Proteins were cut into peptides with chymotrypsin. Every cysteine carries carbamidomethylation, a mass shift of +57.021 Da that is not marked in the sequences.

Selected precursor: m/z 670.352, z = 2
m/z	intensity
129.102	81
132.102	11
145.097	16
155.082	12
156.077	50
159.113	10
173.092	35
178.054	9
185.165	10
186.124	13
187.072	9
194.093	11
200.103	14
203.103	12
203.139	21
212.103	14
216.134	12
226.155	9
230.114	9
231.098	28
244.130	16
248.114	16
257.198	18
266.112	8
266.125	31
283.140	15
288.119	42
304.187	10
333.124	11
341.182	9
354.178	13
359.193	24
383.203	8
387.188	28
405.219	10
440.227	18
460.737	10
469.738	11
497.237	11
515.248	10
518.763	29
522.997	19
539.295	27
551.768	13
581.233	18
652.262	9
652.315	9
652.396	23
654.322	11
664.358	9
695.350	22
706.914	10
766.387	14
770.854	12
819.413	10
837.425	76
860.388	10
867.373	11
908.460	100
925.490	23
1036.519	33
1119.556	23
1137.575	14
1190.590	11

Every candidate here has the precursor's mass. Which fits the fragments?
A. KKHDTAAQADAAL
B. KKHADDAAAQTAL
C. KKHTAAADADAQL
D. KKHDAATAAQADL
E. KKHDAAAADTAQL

B = KKHADDAAAQTAL. Matched b and y ions by option: 5 for A, 11 for B, 2 for C, 2 for D and 3 for E.

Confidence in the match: 0.99
Labelled peaks: [(908.46, "b9"), (837.43, "b8"), (1036.52, "b10"), (518.76, "b10++"), (1119.56, "b11-H2O"), (695.35, "b6"), (203.14, "y2"), (257.20, "b2"), (1137.58, "b11"), (766.39, "b7"), (1190.59, "b12-H2O"), (132.10, "y1"), (304.19, "y3"), (819.41, "b8-H2O")]